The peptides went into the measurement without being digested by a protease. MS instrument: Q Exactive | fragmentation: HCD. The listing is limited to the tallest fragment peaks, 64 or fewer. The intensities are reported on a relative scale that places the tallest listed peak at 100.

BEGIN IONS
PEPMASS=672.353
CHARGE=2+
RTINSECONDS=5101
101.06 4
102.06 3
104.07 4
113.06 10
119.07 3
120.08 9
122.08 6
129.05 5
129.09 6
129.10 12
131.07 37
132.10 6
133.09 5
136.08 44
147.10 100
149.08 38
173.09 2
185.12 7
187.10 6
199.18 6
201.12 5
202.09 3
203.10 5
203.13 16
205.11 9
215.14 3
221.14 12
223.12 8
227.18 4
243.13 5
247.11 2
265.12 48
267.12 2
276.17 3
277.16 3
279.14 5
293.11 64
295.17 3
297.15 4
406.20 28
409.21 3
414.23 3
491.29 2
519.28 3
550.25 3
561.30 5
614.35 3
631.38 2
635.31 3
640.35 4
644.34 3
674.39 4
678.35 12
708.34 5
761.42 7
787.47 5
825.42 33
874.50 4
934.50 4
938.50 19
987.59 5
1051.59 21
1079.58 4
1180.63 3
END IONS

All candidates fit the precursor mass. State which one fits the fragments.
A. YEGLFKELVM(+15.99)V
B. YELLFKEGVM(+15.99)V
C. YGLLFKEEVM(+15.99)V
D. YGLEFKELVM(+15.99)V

Answer: B

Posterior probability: 99%
Marked peaks: immonium E 102.06, immonium F 120.08, immonium Y 136.08, internal-LL-CO 199.18, y2-CH4SO 201.12, internal-EL-CO 215.14, internal-LL 227.18, internal-EL 243.13, y2 265.12, internal-FK 276.17, b2 293.11, b3 406.20, internal-KEGV 414.23, a4 491.29, b4 519.28, y5 550.25, y6-CH4SO 614.35, p-CH4SO^2 640.35, y6 678.35, y7-CH4SO 761.42, y7 825.42, y8-CH4SO 874.50, y8 938.50, y9-CH4SO 987.59, y9 1051.59, b9 1079.58, y10 1180.63